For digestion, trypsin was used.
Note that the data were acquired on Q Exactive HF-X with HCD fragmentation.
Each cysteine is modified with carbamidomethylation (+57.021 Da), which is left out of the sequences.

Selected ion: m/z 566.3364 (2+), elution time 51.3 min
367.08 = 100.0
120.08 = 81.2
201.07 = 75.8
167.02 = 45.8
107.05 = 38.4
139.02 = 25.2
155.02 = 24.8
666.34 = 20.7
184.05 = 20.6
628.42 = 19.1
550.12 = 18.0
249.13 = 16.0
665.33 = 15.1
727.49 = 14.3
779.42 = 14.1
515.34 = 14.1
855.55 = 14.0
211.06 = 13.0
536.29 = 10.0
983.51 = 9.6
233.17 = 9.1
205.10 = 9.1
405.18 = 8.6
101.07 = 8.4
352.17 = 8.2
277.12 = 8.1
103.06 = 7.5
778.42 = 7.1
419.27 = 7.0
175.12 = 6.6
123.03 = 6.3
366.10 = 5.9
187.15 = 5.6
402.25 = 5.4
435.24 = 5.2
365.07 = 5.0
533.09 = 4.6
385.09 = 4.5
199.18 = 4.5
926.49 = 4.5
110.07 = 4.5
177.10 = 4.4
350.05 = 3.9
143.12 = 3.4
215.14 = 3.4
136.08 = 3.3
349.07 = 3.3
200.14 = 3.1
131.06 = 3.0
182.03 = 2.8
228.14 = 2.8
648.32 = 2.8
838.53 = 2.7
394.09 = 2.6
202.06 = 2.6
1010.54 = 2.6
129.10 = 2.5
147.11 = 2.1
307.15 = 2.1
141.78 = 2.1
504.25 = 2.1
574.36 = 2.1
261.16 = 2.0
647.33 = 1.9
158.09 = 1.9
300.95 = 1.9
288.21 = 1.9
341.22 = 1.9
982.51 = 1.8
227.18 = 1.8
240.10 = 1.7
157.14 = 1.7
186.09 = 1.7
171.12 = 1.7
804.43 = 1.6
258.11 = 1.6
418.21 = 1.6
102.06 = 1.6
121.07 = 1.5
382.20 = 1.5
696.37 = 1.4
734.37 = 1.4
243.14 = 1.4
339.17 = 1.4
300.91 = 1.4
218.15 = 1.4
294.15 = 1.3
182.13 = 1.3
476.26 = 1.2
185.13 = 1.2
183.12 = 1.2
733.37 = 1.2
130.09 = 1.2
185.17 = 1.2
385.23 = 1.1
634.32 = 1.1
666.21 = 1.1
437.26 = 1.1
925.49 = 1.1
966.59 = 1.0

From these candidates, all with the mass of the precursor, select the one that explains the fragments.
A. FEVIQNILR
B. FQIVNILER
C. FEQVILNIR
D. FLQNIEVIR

Chosen: C (FEQVILNIR).

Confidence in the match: 99%
Annotated peaks:
101.07	imm Q
102.06	imm E
120.08	imm F
158.09	y1-NH3
175.12	y1
249.13	a2
277.12	b2
288.21	y2
341.22	internal QVI
385.23	y3-NH3
402.25	y3
405.18	b3
476.26	a4
504.25	b4
515.34	y4
628.42	y5
727.49	y6
838.53	y7-NH3
855.55	y7
966.59	y8-H2O
Apparently also in the isolation window: FGFIETPYR [z=2] - b2 205.10, b3 352.17, y3 435.24, y4 536.29, y5 665.33, y6 778.42, y7 925.49, y8 982.51